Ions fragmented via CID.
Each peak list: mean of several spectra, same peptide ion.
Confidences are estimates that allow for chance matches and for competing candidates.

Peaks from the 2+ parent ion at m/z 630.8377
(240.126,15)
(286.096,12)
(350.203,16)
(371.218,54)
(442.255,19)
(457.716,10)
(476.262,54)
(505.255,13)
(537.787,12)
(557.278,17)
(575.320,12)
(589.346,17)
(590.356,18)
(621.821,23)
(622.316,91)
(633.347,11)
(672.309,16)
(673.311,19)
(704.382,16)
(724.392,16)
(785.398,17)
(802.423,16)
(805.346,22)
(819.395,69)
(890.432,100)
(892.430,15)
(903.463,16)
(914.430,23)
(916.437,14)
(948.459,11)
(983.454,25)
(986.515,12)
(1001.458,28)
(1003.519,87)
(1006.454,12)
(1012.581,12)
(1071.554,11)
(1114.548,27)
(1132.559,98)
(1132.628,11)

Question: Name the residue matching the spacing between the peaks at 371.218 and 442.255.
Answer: A gap of 71.037 fits alanine (A), residue mass 71.037.

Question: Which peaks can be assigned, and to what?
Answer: 476.26 y4, 589.35 y5 +I, 704.38 y6 +D, 819.40 y7 +D, 890.43 y8 +A, 1003.52 y9 +L, 1132.56 y10 +E, 371.22 b3 +KEL, 442.26 b4 +A, 557.28 b5 +D, 672.31 b6 +D, 785.40 b7 +I, 914.43 b8 +E, 457.72 b8^2, 1001.46 b9 +S, 1114.55 b10 +L, 986.52 y9-NH3, 240.13 b2-H2O, 983.45 b9-H2O, 621.82 precursor-H2O^2, 622.32 precursor-NH3^2

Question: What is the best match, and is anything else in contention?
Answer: KELADDIESLK
ID confidence: 0.99

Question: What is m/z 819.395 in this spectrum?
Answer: m/z 819.395: y7, the last 7 residues (DDIESLK), charge 1+.

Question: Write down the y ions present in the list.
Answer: y4, y5, y6, y7, y8, y9 and y10.

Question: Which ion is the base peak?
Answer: The ion observed at m/z 890.432 is y8. It represents the last 8 residues (ADDIESLK), charge 1+.

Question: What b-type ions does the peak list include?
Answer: b3, b4, b5, b6, b7, b8, b9 and b10.